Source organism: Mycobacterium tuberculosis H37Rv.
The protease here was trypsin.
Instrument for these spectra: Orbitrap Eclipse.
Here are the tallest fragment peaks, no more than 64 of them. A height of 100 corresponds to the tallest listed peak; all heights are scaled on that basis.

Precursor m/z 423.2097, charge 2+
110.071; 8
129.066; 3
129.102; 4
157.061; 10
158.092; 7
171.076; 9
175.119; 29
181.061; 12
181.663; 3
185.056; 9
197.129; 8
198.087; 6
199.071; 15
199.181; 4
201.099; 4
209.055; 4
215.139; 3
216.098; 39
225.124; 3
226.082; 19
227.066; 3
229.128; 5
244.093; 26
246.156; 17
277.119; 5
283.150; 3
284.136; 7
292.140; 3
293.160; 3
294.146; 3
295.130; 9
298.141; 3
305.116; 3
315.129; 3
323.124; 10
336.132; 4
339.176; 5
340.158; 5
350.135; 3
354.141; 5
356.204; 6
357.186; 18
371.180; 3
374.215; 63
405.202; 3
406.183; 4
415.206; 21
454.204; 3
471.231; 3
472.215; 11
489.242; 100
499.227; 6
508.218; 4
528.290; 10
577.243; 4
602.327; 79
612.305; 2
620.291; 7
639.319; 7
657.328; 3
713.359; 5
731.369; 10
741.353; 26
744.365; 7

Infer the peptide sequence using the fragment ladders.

The precursor ion (m/z 423.2097, charge 2+) has a neutral mass of 844.405 Da.

y-ion ladder, read starting at the C-terminus, from H2O plus a proton (19.018):
y1 175.119: +156.101 = R
y2 246.156: +71.037 = A
y3 374.215: +128.059 = Q
y4 489.242: +115.027 = D
y5 602.327: +113.085 = L/I
y6 731.369: +129.042 = E
Last y ion to whole peptide (MH+): 114.04 = N

So the match is NEIDQAR, and its mass works out to 844.404 Da. Telling L from I takes more than these masses.

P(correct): 0.99
Fragment assignments: y1 = 175.119, y2 = 246.156, y3 = 374.215, y4 = 489.242, y5 = 602.327, y6 = 731.369, b2 = 244.093, y1-NH3 = 158.092, y2-NH3 = 229.128, y3-H2O = 356.204, y3-NH3 = 357.186, y4-H2O = 471.231, y4-NH3 = 472.215, y6-H2O = 713.359, b2-H2O = 226.082, b2-NH3 = 227.066, a2 = 216.098, internal DQA = 315.129